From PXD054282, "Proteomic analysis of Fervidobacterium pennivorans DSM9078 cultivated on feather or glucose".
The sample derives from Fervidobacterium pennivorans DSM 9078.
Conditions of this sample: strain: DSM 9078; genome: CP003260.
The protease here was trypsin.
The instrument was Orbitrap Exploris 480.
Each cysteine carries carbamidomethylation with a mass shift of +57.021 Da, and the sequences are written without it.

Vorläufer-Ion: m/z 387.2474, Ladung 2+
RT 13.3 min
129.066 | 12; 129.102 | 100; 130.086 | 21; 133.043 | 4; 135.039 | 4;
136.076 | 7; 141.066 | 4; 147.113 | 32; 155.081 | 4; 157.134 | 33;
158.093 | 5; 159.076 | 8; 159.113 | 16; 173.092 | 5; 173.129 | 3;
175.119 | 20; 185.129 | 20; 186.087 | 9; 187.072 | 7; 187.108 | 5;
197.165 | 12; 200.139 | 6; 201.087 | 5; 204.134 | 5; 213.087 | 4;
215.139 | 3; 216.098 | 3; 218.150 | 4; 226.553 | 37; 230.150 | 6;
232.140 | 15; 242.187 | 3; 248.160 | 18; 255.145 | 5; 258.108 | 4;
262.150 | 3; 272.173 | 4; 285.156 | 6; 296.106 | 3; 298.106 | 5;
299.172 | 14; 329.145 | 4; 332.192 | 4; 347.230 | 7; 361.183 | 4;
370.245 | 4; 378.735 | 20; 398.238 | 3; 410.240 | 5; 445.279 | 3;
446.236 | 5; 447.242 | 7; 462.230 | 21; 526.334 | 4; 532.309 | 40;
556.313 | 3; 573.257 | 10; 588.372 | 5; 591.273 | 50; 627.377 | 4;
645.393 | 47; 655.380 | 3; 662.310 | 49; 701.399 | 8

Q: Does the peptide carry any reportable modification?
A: No modification to report.

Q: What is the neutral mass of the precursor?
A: Mass (neutral) 772.480 Da, computed as (m/z − 1.00728) × 2.

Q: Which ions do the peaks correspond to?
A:
y1: 147.113
y2: 248.160
y3: 347.230
y5: 532.309
y6: 645.393
b2: 242.187
b5: 526.334
b6: 627.377
y1-H2O: 129.102
y1-NH3: 130.086
y2-H2O: 230.150
b4-NH3: 410.240
prec-NH3 2+: 378.735
internal GQV: 285.156
internal LGQ: 299.172
internal LGQV: 398.238

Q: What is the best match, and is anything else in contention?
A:
  KLGQVTK, probability 0.99

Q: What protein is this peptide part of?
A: CDP-diacylglycerol--glycerol-3-phosphate 3-phosphatidyltransferase (Ferpe_1651, H9UDW6), residues 60 to 66.

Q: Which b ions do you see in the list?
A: b2, b5 and b6.

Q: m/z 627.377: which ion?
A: Assignment for m/z 627.377: b6, i.e. the first 6 residues (KLGQVT), charge 1+.

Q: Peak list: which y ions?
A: y1, y2, y3, y5 and y6.